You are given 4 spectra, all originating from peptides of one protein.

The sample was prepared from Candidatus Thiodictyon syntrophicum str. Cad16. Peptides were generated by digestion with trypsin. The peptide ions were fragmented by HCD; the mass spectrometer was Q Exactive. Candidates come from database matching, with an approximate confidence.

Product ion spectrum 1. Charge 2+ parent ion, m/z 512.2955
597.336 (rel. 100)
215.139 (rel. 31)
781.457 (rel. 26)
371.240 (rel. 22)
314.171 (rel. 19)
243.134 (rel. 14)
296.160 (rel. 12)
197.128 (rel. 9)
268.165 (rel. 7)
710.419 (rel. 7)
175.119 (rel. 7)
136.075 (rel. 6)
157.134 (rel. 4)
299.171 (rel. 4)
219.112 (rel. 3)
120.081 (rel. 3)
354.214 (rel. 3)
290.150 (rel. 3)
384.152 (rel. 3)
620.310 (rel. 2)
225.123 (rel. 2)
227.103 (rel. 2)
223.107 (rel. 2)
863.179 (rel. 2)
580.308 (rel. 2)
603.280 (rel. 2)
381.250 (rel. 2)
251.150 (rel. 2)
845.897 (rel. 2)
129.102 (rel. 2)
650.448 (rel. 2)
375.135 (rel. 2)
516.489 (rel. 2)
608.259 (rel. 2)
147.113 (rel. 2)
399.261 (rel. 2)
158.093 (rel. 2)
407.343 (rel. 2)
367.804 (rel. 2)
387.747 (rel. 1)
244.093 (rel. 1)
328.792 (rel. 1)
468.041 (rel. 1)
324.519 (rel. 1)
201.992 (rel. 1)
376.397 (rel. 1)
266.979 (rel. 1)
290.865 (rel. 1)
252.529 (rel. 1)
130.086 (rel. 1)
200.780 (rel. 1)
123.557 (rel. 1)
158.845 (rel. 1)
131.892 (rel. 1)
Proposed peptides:
#1 EIAIPEPVR | 0.99
Fragment ions: 158.093 = y1-NH3, 175.119 = y1, 197.128 = int PV, 215.139 = a2, 225.123 = b2-H2O, 227.103 = int PE, 243.134 = b2, 296.160 = b3-H2O, 299.171 = y5²⁺, 314.171 = b3, 354.214 = y3-NH3, 371.240 = y3, 580.308 = y5-NH3, 597.336 = y5, 710.419 = y6, 781.457 = y7

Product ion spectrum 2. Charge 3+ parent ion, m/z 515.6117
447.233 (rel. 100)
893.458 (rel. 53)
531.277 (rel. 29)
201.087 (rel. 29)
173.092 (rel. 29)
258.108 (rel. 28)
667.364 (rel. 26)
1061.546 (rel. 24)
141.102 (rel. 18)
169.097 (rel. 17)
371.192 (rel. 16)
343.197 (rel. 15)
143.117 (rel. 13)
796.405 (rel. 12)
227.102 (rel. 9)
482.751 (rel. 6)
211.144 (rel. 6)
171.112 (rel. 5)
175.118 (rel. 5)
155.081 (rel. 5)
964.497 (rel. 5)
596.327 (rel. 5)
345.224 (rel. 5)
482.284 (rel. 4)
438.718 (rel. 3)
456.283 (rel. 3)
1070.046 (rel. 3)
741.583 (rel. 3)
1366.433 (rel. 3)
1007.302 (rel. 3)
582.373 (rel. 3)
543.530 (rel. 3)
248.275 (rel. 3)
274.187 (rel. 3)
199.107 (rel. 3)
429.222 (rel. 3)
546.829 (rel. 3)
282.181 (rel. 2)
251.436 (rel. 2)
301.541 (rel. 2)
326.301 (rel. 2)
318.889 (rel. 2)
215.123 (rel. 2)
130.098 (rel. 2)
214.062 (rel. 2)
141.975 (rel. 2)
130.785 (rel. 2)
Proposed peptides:
#1 AEGIIPAPEANHAVR | 0.99
Fragment ions: 141.102 = int PA-CO, 143.117 = int GI-CO, 169.097 = int PA, 171.112 = int GI, 173.092 = a2, 175.118 = y1, 199.107 = int PE-CO, 201.087 = b2, 211.144 = int IP, 227.102 = int PE, 258.108 = b3, 274.187 = y2, 282.181 = int IPA, 343.197 = a4, 345.224 = y3, 371.192 = b4, 438.718 = y8-NH3²⁺, 447.233 = y8²⁺, 482.284 = y4, 482.751 = y9²⁺, 531.277 = y10²⁺, 596.327 = y5, 667.364 = y6, 796.405 = y7, 893.458 = y8, 964.497 = y9, 1061.546 = y10

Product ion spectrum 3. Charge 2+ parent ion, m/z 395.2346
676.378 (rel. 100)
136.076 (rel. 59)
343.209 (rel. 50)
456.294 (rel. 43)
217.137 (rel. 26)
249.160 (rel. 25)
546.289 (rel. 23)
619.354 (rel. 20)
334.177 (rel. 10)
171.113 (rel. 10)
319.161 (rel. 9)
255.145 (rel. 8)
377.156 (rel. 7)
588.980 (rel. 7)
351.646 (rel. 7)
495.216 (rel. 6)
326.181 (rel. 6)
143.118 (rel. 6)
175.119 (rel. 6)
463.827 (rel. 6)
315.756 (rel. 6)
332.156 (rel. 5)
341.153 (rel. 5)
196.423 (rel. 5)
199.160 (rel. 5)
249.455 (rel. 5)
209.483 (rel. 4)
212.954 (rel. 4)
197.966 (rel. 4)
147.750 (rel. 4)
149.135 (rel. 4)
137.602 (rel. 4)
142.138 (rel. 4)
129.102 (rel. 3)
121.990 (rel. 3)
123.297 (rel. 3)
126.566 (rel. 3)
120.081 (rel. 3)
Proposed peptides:
#1 LGYIAPR | 0.99
Fragment ions: 136.076 = Imm-Y, 143.118 = a2, 171.113 = b2, 175.119 = y1, 255.145 = y2-NH3, 326.181 = y3-NH3, 334.177 = b3, 343.209 = y3, 456.294 = y4, 619.354 = y5, 676.378 = y6

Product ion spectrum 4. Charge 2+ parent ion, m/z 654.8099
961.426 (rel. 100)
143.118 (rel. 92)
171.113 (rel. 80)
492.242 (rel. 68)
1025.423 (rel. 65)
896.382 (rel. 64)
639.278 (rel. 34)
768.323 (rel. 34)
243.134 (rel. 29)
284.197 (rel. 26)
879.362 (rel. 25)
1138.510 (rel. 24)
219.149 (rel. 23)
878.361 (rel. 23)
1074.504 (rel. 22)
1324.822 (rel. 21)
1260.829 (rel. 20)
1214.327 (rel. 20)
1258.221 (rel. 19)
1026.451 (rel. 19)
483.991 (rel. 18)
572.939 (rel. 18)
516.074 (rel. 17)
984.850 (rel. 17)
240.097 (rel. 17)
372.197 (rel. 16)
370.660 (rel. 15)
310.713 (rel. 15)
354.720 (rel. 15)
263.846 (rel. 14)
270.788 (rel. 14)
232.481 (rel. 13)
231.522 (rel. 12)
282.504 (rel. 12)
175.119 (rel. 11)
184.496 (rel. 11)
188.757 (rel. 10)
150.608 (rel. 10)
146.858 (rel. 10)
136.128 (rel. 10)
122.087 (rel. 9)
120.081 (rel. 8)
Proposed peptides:
#1 AVIEQEM(+15.99)STER | 0.99
Fragment ions: 143.118 = a2, 171.113 = b2, 175.119 = y1, 243.134 = int IE, 284.197 = b3, 492.242 = y4, 639.278 = y5, 768.323 = y6, 878.361 = y7-H2O, 879.362 = y7-H2O M+1, 896.382 = y7, 961.426 = y8-CH4SO, 1025.423 = y8, 1074.504 = y9-CH4SO, 1138.510 = y9

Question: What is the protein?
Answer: Tryptophan synthase beta chain (trpB, A0A2K8U3T7).

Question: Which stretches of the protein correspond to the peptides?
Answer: AVIEQEMSTER (53-63), EIAIPEPVR (64-72), LGYIAPR (354-360), AEGIIPAPEANHAVR (377-391).

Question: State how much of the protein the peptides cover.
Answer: 42 of 453 residues; coverage 9%.